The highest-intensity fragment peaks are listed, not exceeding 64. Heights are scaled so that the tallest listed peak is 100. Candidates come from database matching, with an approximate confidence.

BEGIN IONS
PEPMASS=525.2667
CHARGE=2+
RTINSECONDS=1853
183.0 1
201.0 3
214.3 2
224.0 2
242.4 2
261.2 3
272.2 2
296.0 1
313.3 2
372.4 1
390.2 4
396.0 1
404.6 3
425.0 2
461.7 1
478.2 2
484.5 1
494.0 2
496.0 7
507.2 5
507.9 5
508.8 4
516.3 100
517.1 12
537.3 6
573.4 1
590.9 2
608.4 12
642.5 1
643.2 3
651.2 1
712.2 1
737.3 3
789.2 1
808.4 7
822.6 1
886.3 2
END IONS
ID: QLAEAFENK
Confidence in the match: 99%
Mods: none
Chemical formula: C46H72N12O16
Bonds covered: 6 of 8
Protein: 4-hydroxy-3-methylbut-2-enyl diphosphate reductase (ispH, A0A2A5TA71)
Protein positions: 403-411
Taxon: Eubacterium maltosivorans
Observed mass: 1048.519 Da
Stretches of unproven order: Q1-L2, N8-K9
Ions assigned: precursor-H2O 2+ at 516.3 | y5 at 608.4 | y7 at 808.4 | y4 at 537.3 | y3 at 390.2 | y6 at 737.3 | y2 at 261.2 | b2 at 242.4

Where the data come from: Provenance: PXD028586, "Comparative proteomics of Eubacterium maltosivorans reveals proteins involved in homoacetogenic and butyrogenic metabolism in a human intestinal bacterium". Biological source: Eubacterium maltosivorans. Sample conditions: material: cells; time: late exponential phase. Protease: trypsin. Instrument = LTQ Orbitrap; fragmentation = CID. Fragments were measured at unit resolution, so match them within 0.5 m/z.